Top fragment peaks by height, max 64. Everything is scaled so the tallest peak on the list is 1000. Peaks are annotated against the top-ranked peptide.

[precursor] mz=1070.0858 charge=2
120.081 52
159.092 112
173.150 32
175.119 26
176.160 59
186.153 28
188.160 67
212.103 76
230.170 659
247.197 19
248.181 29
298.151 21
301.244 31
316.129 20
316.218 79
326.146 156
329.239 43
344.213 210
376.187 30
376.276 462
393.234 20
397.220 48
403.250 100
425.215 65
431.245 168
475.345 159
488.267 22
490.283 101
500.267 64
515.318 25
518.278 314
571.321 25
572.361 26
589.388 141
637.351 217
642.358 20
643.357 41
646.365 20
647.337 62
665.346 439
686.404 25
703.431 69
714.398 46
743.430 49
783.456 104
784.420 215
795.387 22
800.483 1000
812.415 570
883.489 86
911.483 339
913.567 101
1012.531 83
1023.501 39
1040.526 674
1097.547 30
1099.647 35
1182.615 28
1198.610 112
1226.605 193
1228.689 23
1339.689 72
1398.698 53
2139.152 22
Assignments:
immonium F: 120.081
immonium W: 159.092
int. PN: 212.103
whole tag: 230.170
int. EW: 316.129
a1: 316.218
int. PNN: 326.146
b1: 344.213
int. FVE: 376.187
y1: 376.276
a2: 403.250
int. PNNV: 425.215
b2: 431.245
y2: 475.345
a3: 490.283
b3-H2O: 500.267
b3: 518.278
y3-NH3: 572.361
y3: 589.388
a4: 637.351
b4-H2O: 647.337
b4: 665.346
y4-NH3: 686.404
y4: 703.431
y5-NH3: 783.456
a5: 784.420
b5-NH3: 795.387
y5: 800.483
b5: 812.415
a6: 883.489
b6: 911.483
y6: 913.567
a7: 1012.531
b7-NH3: 1023.501
b7: 1040.526
y7: 1099.647
a8: 1198.610
b8: 1226.605
y8: 1228.689
b9: 1339.689
precursor: 2139.152
Peptide call: (+229.16)-NSSFFVEWIPNNVK(+229.16) (0.99)
PTMs: a TMT 6/10/11-plex tag on the N-terminus and a TMT 6/10/11-plex tag on K14
Theoretical neutral mass: 2138.1566 Da
Cleavages seen: 13 of 13
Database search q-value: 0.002
Precursor neutral mass: 2138.157 Da

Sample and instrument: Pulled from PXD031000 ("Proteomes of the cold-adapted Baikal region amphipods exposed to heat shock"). The study compares the proteome response to acute heat shock in three amphipod species, two cold-adapted endemics and one widespread Holarctic species. Animals acclimated at 6 °C were exposed to 24.6 °C or kept at 6 °C for 24 h, with additional pre-exposure controls and a pooled reference, multiplexed by TMT 10-plex labelling. Sample details: organism: Eulimnogammarus cyaneus; material: whole body; mixed conditions: heat shock (24.6 °C, 24 h), control 6 °C before and after exposition, pooled reference. Peptides were produced with trypsin as the protease. Instrument used: Q Exactive. Note that fragments of known charge are reported as if singly charged.